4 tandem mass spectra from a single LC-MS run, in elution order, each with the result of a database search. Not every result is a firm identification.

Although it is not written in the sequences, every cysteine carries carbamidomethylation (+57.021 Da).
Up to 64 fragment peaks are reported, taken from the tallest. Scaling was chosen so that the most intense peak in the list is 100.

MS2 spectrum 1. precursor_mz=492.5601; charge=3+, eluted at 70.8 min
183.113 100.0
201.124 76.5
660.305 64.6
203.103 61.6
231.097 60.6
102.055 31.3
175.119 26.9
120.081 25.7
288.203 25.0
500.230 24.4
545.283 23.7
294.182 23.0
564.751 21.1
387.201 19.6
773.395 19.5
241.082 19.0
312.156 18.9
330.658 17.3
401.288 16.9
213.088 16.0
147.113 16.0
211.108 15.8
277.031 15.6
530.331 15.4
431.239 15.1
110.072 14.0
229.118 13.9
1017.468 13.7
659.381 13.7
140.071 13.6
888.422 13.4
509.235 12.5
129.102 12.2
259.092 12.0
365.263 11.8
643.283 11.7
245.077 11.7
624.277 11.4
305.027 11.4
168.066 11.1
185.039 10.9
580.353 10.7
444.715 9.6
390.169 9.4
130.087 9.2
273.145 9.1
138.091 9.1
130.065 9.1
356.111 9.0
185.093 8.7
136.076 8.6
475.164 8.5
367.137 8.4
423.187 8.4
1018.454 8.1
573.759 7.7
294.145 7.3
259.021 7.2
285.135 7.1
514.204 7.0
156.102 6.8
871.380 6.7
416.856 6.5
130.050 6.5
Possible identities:
1. EVTEEDLN[+0.9840]NHFK | 0.98
PTMs: deamidation on N8; Formula: C63H94N16O25; Precursor neutral mass: 1474.658 Da
Peak annotations:
ion	m/z
y1	147.113
y2	294.182
y3	431.239
y4	545.283
y4²⁺	273.145
y5	660.305
y5²⁺	330.658
y6	773.395
y6²⁺	387.201
y7	888.422
y7²⁺	444.715
y8	1017.468
y8²⁺	509.235
y9²⁺	573.759
y10²⁺	624.277
b2	229.118
y1-H2O	129.102
y1-NH3	130.087
y5-NH3	643.283
y8-H2O²⁺	500.230
y9-H2O²⁺	564.751
b2-H2O	211.108
b3-H2O	312.156
a1	102.055
a2	201.124
int TE-CO	203.103
int TE-H2O	213.088
int TE	231.097
int EE-H2O	241.082
int ED	245.077
int EE	259.092
int HF	285.135
int N[+0.9840]NH	367.137
int TEED	475.164
int N[+0.9840]NHF	514.204
imm H	110.072
imm F	120.081

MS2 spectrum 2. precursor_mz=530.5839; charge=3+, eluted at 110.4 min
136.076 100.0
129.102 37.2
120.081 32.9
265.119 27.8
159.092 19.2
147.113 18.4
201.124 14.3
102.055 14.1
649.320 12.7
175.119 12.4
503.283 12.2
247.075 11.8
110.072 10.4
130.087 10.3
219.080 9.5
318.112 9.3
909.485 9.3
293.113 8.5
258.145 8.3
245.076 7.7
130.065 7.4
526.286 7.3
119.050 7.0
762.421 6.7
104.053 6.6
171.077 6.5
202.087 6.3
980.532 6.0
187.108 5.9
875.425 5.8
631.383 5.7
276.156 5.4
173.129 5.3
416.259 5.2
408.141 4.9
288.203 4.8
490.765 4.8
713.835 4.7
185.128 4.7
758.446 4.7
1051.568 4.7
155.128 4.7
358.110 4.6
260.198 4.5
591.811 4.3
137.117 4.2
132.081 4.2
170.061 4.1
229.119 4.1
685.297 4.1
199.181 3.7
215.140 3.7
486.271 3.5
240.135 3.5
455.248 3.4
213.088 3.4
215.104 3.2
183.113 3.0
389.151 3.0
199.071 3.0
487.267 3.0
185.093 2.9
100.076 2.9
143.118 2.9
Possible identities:
1. YEDMAAFMKGAVEK | 0.99
PTMs: none; Formula: C70H108N16O22S2; Precursor neutral mass: 1588.730 Da
Peak annotations:
ion	m/z
y1	147.113
y2	276.156
y5	503.283
y6	631.383
y7	762.421
y8	909.485
y8²⁺	455.248
y9	980.532
y9²⁺	490.765
y10	1051.568
y10²⁺	526.286
y11²⁺	591.811
y12²⁺	649.320
y13²⁺	713.835
b2	293.113
b3	408.141
y1-H2O	129.102
y1-NH3	130.087
y2-H2O	258.145
a2	265.119
int VE-CO	201.124
int DM-CO	219.080
int VE	229.119
int ED	245.076
int DM	247.075
int DMA	318.112
int DMAA	389.151
imm E	102.055
imm M	104.053
imm F	120.081
imm Y	136.076

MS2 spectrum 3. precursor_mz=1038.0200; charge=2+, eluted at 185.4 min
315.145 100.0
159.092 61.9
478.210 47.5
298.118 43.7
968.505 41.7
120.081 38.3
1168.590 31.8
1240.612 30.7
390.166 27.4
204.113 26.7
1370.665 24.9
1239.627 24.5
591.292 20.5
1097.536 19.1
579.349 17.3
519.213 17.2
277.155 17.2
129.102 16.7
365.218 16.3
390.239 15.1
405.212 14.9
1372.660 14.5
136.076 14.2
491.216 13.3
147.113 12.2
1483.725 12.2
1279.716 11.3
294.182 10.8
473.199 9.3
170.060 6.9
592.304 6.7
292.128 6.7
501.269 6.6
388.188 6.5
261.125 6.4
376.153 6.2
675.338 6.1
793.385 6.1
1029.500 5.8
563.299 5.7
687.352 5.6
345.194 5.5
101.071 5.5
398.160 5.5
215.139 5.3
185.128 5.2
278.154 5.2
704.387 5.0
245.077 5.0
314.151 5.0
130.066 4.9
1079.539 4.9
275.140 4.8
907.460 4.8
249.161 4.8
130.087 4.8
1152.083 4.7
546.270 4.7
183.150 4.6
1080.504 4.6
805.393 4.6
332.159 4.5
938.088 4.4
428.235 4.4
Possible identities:
1. WQYLLMAAEPYETIAFK isolated at M+1 | 0.90
PTMs: none; Formula: C100H144N20O26S; Precursor neutral mass: 2074.025 Da (M+1 peak)
Peak annotations:
ion	m/z
y1	147.113
y2	294.182
y3	365.218
y5	579.349
y8	968.505
y10	1168.590
y11	1239.627
y12	1370.665
b2	315.145
b3	478.210
b4	591.292
y1-H2O	129.102
y1-NH3	130.087
y2-NH3	277.155
y9-H2O	1079.539
b2-NH3	298.118
b5-NH3	687.352
a4	563.299
int IA	185.128
int TI	215.139
int PY	261.125
int QY	292.128
int EPY	390.166
int YLL	390.239
int QYL	405.212
int PYET	491.216
int EPYE	519.213
int PYETIA	675.338
imm Q	101.071
imm F	120.081
imm Y	136.076
imm W	159.092

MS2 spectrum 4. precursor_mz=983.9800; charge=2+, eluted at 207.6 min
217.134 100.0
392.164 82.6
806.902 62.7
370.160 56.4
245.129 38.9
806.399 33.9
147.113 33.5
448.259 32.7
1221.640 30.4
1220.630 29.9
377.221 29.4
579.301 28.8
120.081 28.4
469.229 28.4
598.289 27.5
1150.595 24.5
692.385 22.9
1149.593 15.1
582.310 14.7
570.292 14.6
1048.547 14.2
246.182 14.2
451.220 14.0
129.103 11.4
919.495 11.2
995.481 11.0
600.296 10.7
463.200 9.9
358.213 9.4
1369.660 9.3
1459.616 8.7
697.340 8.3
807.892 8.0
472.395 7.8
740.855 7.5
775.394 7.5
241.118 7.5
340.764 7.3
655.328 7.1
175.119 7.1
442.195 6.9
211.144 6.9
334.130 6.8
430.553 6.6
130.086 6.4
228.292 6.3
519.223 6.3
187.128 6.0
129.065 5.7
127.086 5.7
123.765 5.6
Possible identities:
1. Q[+0.9840]ELPFMATENIIMAMVK | 0.60
2. QELPFMATENIIMAMVK isolated at M+1 | 0.25
Either deamidation, or the instrument picked a heavier isotope.
Precursor neutral mass: 1965.945 Da
Peak annotations (best match):
ion	m/z
y1	147.113
y2	246.182
y3	377.221
y4	448.259
y5	579.301
y6	692.385
y9	1048.547
y10	1149.593
y11	1220.630
b4	469.229
y1-H2O	129.103
y1-NH3	130.086
b4-H2O	451.220
b5-H2O	598.289
int LPF	358.213
imm F	120.081
y11 M+1	1221.640

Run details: Sample origin: Homo sapiens. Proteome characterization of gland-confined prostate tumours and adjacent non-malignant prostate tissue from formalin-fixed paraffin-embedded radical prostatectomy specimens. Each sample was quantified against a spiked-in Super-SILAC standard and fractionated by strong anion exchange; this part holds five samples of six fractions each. Conditions of this sample: material: prostate tissue, formalin-fixed paraffin-embedded; method: Super-SILAC spike-in standard, SAX fractionation, Q Exactive; extract: whole cell protein extract, FASP digest. The protease here was trypsin. Method used for fragmentation: HCD.